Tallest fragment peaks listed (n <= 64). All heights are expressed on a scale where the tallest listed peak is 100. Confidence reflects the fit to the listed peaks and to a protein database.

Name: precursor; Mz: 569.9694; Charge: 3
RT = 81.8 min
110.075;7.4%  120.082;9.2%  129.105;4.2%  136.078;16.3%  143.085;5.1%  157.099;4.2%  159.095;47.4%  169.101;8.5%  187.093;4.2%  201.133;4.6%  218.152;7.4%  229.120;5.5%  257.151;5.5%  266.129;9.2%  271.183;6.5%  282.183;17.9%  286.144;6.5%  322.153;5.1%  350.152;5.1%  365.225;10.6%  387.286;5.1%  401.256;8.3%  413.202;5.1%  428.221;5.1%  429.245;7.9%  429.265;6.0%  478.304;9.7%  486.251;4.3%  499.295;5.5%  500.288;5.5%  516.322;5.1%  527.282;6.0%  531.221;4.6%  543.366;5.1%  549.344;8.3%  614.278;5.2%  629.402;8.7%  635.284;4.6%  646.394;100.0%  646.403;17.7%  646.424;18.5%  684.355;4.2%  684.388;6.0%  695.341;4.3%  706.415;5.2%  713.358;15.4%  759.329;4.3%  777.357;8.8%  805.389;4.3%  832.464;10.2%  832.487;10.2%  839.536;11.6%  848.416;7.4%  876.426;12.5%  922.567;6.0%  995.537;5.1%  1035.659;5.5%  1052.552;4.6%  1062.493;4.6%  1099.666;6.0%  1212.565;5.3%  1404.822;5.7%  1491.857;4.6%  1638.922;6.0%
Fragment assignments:
mz,ion
218.15,y2
365.23,y3
478.30,y4
549.34,y5
646.39,y6
832.46,y7
995.54,y8
1052.55,y9
428.22,b5
527.28,b6
713.36,b8
876.43,b9
1062.49,b10
695.34,b8-H2O
1212.57,b12-H2O
848.42,a9
282.18,internal PAL
500.29,internal PALFA
120.08,Imm-F
136.08,Imm-Y
First choice: AAGVEVEGYWPALFAK (0.99)
Modifications: none
Formula: C82H118N18O22
Monoisotopic mass: 1706.8668 Da
Intensity explained: 45%
Organism: Chlamydomonas reinhardtii
Residues whose order the peaks leave open: A1-E5, A15-K16

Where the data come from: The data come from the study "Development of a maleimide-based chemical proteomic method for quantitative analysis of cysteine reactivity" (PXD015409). The material is from Chlamydomonas reinhardtii. The digesting enzyme was trypsin. Tandem mass spectra were obtained on TripleTOF 5600.